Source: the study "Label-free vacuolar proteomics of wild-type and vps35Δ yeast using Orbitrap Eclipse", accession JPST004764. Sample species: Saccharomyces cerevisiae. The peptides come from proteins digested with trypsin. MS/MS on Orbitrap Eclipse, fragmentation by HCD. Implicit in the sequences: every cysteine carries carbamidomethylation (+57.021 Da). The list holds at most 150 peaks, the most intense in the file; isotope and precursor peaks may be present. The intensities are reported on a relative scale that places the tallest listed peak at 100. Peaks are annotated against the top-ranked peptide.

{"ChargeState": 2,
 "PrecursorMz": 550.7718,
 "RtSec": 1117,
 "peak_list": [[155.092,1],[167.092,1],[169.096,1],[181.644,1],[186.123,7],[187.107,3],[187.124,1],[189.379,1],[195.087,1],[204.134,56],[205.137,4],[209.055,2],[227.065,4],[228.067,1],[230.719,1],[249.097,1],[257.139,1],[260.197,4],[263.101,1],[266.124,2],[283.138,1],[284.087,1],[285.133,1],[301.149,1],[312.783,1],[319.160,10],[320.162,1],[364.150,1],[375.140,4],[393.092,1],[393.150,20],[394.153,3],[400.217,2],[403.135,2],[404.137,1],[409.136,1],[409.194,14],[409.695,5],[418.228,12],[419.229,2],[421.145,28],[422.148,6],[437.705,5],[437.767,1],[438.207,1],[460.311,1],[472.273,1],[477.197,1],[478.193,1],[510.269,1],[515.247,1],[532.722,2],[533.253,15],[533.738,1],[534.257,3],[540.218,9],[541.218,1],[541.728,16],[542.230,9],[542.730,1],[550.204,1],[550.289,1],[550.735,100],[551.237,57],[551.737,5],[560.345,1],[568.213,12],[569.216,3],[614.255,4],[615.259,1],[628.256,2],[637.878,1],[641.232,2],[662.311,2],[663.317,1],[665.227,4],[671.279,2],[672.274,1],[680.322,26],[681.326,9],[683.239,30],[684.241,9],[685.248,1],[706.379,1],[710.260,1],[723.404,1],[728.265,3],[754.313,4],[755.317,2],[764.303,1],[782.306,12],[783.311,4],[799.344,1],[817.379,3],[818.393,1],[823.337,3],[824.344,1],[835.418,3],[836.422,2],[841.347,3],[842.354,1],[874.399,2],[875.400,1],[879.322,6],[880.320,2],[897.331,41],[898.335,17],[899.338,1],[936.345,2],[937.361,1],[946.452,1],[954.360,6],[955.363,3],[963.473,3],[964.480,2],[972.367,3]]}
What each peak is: y2 at 260.20, y4 at 460.31, y6 at 706.38, y7 at 835.42, y8 at 963.47, b2 at 266.12, b5 at 641.23, b6 at 728.27, b7 at 841.35, y7-NH3 at 818.39, y8-NH3 at 946.45, b2-NH3 at 249.10, b7-H2O at 823.34, b7-H2O iso1 at 824.34, y7 iso1 at 836.42, b7 iso1 at 842.35, y8 iso1 at 964.48
Interpretation: HQEMDSILK
Match confidence: 0.90
Modified residues: none; Monoisotopic mass: 1099.5332 Da; Precursor mass error: -3.8 ppm; Explained intensity: 5%; Cleavages seen: 6 of 8; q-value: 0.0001; Source protein: GPI ethanolamine phosphate transferase 2 (LAS21, P40367); Species: Saccharomyces cerevisiae; Order not shown by the fragments: M4-D5, L8-K9